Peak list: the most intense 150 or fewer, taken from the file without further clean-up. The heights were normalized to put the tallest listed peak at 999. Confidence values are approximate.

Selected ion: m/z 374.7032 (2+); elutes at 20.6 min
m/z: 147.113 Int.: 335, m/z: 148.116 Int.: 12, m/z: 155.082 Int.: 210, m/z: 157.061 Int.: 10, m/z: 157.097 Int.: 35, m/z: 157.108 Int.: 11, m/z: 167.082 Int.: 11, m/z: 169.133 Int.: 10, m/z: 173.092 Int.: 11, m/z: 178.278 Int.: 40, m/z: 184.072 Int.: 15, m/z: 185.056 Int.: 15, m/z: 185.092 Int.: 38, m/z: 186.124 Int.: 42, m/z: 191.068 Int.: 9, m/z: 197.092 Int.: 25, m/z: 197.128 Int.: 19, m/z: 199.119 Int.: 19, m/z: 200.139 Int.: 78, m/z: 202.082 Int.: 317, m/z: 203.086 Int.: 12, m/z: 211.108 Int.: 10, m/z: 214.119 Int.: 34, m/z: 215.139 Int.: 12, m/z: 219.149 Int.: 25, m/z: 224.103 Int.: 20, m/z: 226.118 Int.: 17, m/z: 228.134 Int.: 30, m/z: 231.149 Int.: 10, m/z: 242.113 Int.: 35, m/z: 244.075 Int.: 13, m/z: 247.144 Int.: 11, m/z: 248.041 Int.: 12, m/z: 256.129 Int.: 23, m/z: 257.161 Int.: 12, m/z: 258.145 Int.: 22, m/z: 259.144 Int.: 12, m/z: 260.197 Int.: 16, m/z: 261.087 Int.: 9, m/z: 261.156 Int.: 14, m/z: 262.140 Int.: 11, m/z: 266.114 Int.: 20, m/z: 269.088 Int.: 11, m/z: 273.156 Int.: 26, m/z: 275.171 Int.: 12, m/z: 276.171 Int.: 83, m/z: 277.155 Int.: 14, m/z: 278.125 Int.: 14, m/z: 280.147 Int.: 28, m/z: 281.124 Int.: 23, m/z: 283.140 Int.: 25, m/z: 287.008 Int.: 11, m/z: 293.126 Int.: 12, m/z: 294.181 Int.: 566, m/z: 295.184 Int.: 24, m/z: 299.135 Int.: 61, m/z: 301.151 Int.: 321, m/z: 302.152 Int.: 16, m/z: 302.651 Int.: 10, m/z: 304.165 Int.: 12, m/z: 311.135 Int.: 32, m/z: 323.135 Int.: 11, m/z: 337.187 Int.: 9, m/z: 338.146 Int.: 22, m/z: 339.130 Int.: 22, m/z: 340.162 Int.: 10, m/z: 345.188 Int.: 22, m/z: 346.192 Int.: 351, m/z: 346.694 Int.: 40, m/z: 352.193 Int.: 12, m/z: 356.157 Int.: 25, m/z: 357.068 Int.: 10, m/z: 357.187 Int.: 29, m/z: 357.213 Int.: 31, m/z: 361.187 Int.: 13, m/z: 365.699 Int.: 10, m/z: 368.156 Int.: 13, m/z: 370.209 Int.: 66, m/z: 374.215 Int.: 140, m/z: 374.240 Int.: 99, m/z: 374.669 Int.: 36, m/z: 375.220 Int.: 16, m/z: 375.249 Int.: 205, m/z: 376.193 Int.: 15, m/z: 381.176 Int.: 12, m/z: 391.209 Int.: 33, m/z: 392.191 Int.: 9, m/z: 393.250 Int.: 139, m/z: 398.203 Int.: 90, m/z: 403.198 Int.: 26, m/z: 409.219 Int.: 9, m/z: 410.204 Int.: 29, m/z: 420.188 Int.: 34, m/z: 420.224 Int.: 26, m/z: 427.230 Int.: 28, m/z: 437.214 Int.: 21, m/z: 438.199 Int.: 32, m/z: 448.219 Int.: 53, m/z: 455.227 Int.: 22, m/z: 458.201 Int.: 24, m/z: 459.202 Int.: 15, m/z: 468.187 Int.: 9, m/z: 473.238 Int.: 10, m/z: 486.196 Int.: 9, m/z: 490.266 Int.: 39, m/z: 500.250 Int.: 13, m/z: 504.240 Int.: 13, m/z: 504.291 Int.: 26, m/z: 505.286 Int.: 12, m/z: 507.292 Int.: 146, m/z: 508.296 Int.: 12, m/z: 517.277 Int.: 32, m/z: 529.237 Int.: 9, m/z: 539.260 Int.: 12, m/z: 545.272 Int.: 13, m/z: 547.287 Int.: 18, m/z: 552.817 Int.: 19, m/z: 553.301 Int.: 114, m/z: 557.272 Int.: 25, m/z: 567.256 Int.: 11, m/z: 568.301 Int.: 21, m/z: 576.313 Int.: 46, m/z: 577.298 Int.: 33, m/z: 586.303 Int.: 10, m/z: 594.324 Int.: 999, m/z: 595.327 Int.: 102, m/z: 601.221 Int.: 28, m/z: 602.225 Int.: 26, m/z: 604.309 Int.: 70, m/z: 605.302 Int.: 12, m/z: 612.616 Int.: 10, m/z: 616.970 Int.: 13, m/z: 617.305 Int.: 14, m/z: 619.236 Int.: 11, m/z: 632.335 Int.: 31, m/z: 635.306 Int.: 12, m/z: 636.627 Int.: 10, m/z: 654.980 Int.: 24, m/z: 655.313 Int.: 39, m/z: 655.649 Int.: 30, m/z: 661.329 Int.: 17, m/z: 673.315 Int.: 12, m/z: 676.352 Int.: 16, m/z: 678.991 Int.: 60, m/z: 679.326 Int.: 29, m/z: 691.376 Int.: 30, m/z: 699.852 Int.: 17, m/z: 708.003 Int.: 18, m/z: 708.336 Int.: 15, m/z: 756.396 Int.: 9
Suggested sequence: GPSNVFK
Conf.: almost certain
Not ruled out: none in contention
Modifications: none
Elemental formula: C34H53N9O10
Error: +0.4 ppm
Matched intensity: 64%
Precursor neutral mass: 747.392 Da
Order taken from the database: none
Annotated peaks: 594.324 y5, 294.181 y2, 346.192 y6(2+), 147.113 y1, 301.151 SNV internal, 202.082 SN internal, 155.082 b2, 507.292 y4, 393.250 y3, 595.327 y5+i, 398.203 PSNV internal, 276.171 y2-H2O, 299.135 PSN internal, 448.219 SNVF internal, 576.313 y5-H2O, 346.694 y6(2+)+i, 490.266 y4-NH3, 185.092 PS internal, 242.113 b3, 157.097 PS-CO internal, 214.119 a3, 577.298 y5-NH3, 438.199 b5-NH3, 691.376 y6, 427.230 a5, 356.157 b4, 219.149 VF-CO internal, 283.140 SNV-H2O internal, 295.184 y2+i, 281.124 PSN-H2O internal, 455.227 b5, 338.146 b4-H2O, 339.130 b4-NH3, 437.214 b5-H2O, 224.103 b3-H2O, 302.152 SNV internal+i, 184.072 SN-H2O internal, 277.155 y2-NH3, 545.272 PSNVF internal, 361.187 NVF internal, 148.116 y1+i, 203.086 SN internal+i, 508.296 y4+i, 247.144 VF internal, 167.082 PS-H2O internal, 365.699 parent-H2O(2+), 337.187 y6-H2O(2+)

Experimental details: Organisms in this study: Homo sapiens and Mus musculus. Conditions of this sample: genotype: JMJD5 catalytically dead mutant. Peptides were produced with trypsin as the protease. Spectra were acquired by HCD fragmentation; the instrument was Orbitrap Fusion Lumos.